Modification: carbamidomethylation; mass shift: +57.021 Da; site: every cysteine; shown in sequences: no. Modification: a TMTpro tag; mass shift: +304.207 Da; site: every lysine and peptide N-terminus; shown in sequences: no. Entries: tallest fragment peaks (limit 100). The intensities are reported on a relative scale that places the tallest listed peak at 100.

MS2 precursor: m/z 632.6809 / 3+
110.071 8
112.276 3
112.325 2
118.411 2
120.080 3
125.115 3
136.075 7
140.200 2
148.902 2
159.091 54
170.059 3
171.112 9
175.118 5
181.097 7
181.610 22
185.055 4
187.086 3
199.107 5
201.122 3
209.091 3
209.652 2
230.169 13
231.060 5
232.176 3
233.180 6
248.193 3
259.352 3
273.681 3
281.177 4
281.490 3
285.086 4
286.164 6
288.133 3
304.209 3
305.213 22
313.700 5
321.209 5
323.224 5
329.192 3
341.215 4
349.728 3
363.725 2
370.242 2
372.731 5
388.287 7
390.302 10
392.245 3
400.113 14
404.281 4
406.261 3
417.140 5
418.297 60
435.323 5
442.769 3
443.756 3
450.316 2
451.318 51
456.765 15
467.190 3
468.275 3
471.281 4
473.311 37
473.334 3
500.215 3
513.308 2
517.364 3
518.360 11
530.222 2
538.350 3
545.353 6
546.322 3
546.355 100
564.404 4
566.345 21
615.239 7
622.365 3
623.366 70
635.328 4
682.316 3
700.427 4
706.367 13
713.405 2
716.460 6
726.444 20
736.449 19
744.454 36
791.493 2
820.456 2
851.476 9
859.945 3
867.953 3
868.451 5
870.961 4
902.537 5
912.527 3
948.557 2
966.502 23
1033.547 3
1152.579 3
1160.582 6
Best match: LQPTWN[+0.9840]DLGDK
Confidence: almost certain, 99%
Close rivals: none
PTMs: deamidation on N6 | Calculated mass: 1895.0286 Da | Error: -4.1 ppm | Source protein: Thioredoxin domain-containing protein 5 (TXNDC5, Q8NBS9) | Protein's organism: Homo sapiens
Fragment matches: 451.318 = y_1, 566.345 = y_2, 623.366 = y_3, 736.449 = y_4, 851.476 = y_5, 966.502 = y_6, 1152.579 = y_7, 418.297 = b_1, 546.355 = b_2, 744.454 = b_4, 1160.582 = b_7, 726.444 = b_4-H2O, 912.527 = b_5-H2O, 390.302 = a_1, 518.360 = a_2, 716.460 = a_4, 171.112 = LG internal, 181.097 = PT-H2O internal, 199.107 = PT internal, 231.060 = N[+0.9840]D internal, 288.133 = TW internal, 417.140 = WN[+0.9840]D internal, 500.215 = PTWN[+0.9840] internal, 530.222 = WN[+0.9840]DL internal, 615.239 = PTWN[+0.9840]D internal, 159.091 = immonium W, 305.213 = intact tag

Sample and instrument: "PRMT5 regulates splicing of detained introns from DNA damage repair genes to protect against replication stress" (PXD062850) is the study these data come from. The sample was sourced from Homo sapiens. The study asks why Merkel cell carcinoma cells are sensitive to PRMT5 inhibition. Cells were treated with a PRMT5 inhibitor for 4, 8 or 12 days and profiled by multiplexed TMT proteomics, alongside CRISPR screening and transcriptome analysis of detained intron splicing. Recorded for this sample: material: Merkel cell carcinoma cells. The digesting enzyme was trypsin. Instrument and fragmentation method: Orbitrap Eclipse, HCD.